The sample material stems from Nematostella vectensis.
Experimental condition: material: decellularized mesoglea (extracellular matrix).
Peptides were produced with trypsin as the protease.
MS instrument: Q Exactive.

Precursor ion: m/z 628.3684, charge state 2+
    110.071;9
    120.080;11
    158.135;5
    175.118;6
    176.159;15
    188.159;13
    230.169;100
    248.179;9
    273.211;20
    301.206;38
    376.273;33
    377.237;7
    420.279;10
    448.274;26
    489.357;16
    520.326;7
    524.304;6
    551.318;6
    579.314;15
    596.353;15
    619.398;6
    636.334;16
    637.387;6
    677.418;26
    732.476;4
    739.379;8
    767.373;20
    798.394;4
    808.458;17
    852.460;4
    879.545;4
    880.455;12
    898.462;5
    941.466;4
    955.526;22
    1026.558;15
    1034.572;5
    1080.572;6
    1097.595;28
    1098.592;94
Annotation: 376.273 -> y1, 489.357 -> y2, 677.418 -> y4, 808.458 -> y5, 955.526 -> y6, 301.206 -> b1, 448.274 -> b2, 579.314 -> b3, 636.334 -> b4, 767.373 -> b5, 880.455 -> b6, 273.211 -> a1, 420.279 -> a2, 551.318 -> a3, 739.379 -> a5, 852.460 -> a6, 120.080 -> F immonium, 230.169 -> intact tag
Putative peptide: [TMT6plex]-AFMGMLK[TMT6plex]
Chance of being right: 99%
Close rivals: none
PTMs: a TMT 6/10/11-plex tag on the N-terminus and a TMT 6/10/11-plex tag on K7
Mass error: -0.9 ppm
Explained intensity: 60%
Bonds covered: 6 of 6
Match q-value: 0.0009
From protein: 60S ribosomal protein L3 (NEMVEDRAFT_v1g237519, A7SU78)
Location: 388-394
Observed mass: 1254.722 Da
Order not fixed by the main ion series: none